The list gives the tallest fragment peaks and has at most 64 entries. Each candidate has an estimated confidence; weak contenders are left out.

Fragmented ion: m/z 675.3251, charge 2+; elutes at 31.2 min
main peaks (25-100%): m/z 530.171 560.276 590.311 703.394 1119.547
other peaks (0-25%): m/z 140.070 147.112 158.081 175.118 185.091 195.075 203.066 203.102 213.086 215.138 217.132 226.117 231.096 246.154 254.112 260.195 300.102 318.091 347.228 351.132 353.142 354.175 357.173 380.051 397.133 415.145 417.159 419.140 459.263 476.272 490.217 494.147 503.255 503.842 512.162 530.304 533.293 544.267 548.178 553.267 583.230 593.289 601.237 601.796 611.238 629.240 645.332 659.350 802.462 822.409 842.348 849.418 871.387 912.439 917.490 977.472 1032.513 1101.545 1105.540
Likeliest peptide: ETSDDVLGGESLK (confident)
Modified residues: none
Elemental formula: C55H92N14O25
Monoisotopic mass: 1348.6358 Da
Precursor mass error: -0.1 ppm
Intensity explained: 69%
Cleavages seen: 11 of 12
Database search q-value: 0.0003
Observed mass: 1348.636 Da
Order not fixed by the main ion series: E1-T2
Assignments: y1 (147.112); y2 (260.195); y3 (347.228); y4 (476.272); y5 (533.293); y6 (590.311); y7 (703.394); y8 (802.462); y9 (917.490); y10 (1032.513); y11 (1119.547); y11²⁺ (560.276); b2 (231.096); b5 (548.178); y11-H2O (1101.545); y12-H2O²⁺ (601.796); b2-H2O (213.086); b4-H2O (415.145); b5-H2O (530.171); b6-H2O (629.240); a2 (203.102); int. SD (203.066); int. SDD (318.091); int. LGGE (357.173); int. SDDV (417.159); int. TSDD (419.140)

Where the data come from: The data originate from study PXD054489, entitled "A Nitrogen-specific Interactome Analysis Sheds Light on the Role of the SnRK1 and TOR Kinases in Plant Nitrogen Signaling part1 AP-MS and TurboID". The sample was sourced from Arabidopsis thaliana. Experimental condition: strain: PSB-D cell culture; material: cell suspension culture cells. Digestion of the proteins employed trypsin. Acquisition was done on Q Exactive.